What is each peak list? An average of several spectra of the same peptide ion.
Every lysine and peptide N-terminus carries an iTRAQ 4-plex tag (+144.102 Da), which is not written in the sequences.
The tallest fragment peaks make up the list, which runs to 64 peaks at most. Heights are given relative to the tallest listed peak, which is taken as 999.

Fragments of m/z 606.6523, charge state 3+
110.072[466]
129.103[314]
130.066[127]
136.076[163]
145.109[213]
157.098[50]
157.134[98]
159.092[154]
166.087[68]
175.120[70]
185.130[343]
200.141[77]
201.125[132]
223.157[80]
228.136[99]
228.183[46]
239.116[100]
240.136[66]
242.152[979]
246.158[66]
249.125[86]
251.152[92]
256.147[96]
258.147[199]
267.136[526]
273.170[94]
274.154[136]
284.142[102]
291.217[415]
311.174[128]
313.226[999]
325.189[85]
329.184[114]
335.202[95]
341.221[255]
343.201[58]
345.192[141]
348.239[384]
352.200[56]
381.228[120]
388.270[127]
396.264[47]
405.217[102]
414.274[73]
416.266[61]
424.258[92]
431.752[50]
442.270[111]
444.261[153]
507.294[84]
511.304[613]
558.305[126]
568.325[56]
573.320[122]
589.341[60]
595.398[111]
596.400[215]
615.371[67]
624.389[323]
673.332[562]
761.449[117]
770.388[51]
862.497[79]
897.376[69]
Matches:
#1 EAVNDPWTHLYGK: almost certain
PTMs: only the fixed ones
Theoretical neutral mass: 1816.9352 Da
Intensity explained: 40%
Order not shown by the fragments: none
Identified fragments: 110.072: imm(H) | 136.076: imm(Y) | 145.109: intact tag | 159.092: imm(W) | 246.158: a1 | 274.154: b1 | 291.217: y1 | 345.192: b2 | 348.239: y2 | 352.200: int. THL | 381.228: y5^2 | 416.266: a3 | 431.752: y6^2 | 444.261: b3 | 511.304: y3 | 558.305: b4 | 573.320: y8^2 | 624.389: y4 | 673.332: b5 | 761.449: y5 | 770.388: b6 | 862.497: y6

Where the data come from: The material is from Plasmodium falciparum. The spectra were recorded with HCD fragmentation.